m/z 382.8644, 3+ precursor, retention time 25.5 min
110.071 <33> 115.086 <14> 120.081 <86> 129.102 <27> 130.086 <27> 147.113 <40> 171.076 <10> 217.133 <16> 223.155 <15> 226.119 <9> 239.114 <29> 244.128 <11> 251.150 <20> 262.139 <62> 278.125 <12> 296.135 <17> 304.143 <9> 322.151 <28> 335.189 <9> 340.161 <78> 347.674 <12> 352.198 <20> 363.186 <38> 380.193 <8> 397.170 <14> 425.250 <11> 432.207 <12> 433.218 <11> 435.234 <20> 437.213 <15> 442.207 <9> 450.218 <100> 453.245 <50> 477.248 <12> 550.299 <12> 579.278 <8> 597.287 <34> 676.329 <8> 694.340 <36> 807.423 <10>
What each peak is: y1 +K (147.113); y2 +D (262.139); y3 +T (363.186); y4 +S (450.218); y5 +F (597.287); y6 +P (694.340); y6(2+) (347.674); y7 +L (807.423); b3 +TTH (340.161); b4 +L (453.245); b5 +P (550.299); y1-18 (129.102); y1-17 (130.086); y2-18 (244.128); y4-18 (432.207); y5-18 (579.278); y6-18 (676.329); b3-18 (322.151); b4-18 (435.234); a4 (425.250); internal HL-28 (223.155); internal TH (239.114); internal HL (251.150); internal THL (352.198); immonium H (110.071); immonium F (120.081)
Proposed peptide: TTHLPFSTDK 0.99
Elemental formula: C51H79N13O17
Calculated mass: 1145.5717 Da
Mass error: -0.3 ppm
Intensity explained: 83%
Cleavages seen: 7 of 9
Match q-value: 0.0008
Measured neutral mass: 1145.571 Da

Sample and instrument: Acquired on Orbitrap Fusion ETD with HCD. Source: synthetic peptides.